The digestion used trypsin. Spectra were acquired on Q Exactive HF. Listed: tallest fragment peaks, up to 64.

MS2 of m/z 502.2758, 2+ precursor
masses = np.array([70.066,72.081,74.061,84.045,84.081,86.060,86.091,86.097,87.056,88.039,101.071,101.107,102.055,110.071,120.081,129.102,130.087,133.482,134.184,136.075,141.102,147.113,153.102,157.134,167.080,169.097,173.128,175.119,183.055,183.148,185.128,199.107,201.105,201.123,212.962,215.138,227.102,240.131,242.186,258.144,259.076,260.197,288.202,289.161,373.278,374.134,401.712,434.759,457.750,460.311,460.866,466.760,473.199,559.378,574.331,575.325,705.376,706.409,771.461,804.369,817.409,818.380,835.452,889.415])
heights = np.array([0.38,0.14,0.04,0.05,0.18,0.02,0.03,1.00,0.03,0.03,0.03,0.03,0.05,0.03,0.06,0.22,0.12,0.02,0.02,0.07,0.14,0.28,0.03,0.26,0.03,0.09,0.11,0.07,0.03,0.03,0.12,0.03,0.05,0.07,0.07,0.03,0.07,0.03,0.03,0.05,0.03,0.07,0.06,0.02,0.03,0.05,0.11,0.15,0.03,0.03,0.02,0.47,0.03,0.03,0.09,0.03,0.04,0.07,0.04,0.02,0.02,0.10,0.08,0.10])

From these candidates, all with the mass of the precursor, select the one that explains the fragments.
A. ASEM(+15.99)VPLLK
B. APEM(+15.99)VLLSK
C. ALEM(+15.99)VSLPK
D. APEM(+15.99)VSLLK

Answer: D

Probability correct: 99%
Labelled peaks:
imm(L/I)	86.097
y8²⁺	466.760
imm(P)	70.066
y1	147.113
y1-H2O	129.102
imm(K-NH3)	84.081
y8-CH4SO²⁺	434.759
a2	141.102
imm(V)	72.081
y1-NH3	130.087
SL-CO internal	173.128
b2	169.097
y7	835.452
SL internal	201.123
y2	260.197
y6	706.409
PE internal	227.102
imm(E)	102.055
PEM(+15.99) internal	374.134
imm(E-H2O)	84.045
y7-CH4SO	771.461
y5	559.378
y2-H2O	242.186
y3	373.278
y8-H2O²⁺	457.750
imm(K)	101.107
PE-CO internal	199.107
y4	460.311